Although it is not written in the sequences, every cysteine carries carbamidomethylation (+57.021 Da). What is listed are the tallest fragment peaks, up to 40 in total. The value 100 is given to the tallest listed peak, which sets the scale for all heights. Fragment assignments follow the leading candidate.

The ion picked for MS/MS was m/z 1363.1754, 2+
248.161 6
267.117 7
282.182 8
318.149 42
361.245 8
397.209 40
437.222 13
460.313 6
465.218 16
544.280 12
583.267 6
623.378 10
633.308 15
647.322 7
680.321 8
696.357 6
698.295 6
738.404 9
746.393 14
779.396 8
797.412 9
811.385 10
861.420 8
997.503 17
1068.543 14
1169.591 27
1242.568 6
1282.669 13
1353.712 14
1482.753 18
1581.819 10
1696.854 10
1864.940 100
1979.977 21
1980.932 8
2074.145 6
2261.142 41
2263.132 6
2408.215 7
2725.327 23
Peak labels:
248.161	y2 +TK
361.245	y3 +I
460.313	y4 +V
623.378	y5 +Y
738.404	y6 +D
997.503	y8 +CV
1068.543	y9 +A
1169.591	y10 +T
1282.669	y11 +L
1353.712	y12 +A
1482.753	y13 +E
1581.819	y14 +V
1696.854	y15 +D
1864.940	y17 +PA
1979.977	y18 +D
2261.142	y21 +PAI
2408.215	y22 +F
318.149	b3 +VAM(+15.99)
465.218	b4 +F
633.308	b6 +PA
746.393	b7 +I
861.420	b8 +D
437.222	a4
282.182	internal PAI
397.209	internal PAID
Ranking:
1. VAM(+15.99)FPAIDPADVEALTACVDYVITK (firm, 99%)
Mods: oxidation on M3
Precursor error: -1.0 ppm
Intensity explained: 79%
Backbone bonds with an ion: 18 of 24
Protein match: Phosphoserine aminotransferase (serC2, A0ABY3Z034)
Protein positions: 347-371
Species: Streptomyces rimosus
Order taken from the database: V1-M3, P5-A6, P9-A10, C18-V19, T24-K25

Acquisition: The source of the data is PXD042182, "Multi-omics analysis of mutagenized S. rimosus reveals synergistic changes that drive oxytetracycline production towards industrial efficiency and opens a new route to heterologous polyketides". The sample material stems from Streptomyces rimosus subsp. rimosus. Multi-omics comparison of wild-type Streptomyces rimosus with a classical-mutagenesis oxytetracycline hyperproducer, and a derivative in which the oxytetracycline cluster was deleted, grown in mannitol minimal medium. Label-free proteomes were taken during the oxytetracycline production phase (24 h) in biological triplicates. The runs here are MaxQuant peak-list partitions that each contain spectra from all samples. Sample conditions: material: cells. Enzyme used for proteolysis: trypsin. The measurements were made on Q Exactive HF. The software merged each recognised isotope cluster into one peak at charge 1.